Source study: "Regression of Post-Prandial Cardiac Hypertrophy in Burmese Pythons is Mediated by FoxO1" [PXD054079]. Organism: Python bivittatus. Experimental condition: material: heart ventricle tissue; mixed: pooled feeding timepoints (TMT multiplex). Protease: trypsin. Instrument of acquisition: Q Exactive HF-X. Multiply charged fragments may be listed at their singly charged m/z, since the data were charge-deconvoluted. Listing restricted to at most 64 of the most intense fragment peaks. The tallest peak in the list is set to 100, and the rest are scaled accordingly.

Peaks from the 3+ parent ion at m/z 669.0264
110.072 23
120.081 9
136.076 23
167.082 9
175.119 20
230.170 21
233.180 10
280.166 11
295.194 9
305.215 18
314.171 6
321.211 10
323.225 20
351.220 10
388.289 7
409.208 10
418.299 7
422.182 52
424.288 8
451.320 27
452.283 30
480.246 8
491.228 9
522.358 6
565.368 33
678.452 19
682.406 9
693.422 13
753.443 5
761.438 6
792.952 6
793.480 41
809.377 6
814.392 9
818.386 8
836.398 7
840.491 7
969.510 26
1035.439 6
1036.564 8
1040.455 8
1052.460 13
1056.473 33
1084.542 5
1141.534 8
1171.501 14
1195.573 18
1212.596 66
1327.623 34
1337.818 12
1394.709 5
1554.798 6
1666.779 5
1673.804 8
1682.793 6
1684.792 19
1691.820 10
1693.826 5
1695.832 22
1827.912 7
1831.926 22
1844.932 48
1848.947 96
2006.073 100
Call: [TMTpro]-FLLN[Deamidated]QDK[TMTpro]DC[Carbamidomethyl]SR
ID confidence: very strong
Mods: a TMTpro tag on the N-terminus, deamidation on N4, a TMTpro tag on K7 and carbamidomethylation on C9; Formula: C74[13C]14H143N19[15N]4O27S; Calculated monoisotopic mass: 2004.0596 Da; Error: -1.1 ppm; Share of listed intensity explained: 34%; Cleavages seen: 8 of 10; Species: Python bivittatus; Order not shown by the fragments: K7-D8, C9-S10
Labelled peaks: {"imm. F": 120.081, "y1": 175.119, "whole tag": 305.215, "y3": 422.182, "a1": 424.288, "b1": 452.283, "b2": 565.368, "b3": 678.452, "b4": 793.480, "y5": 969.510, "b6": 1036.564, "y6": 1084.542, "y7-NH3": 1195.573, "y7": 1212.596, "y8": 1327.623}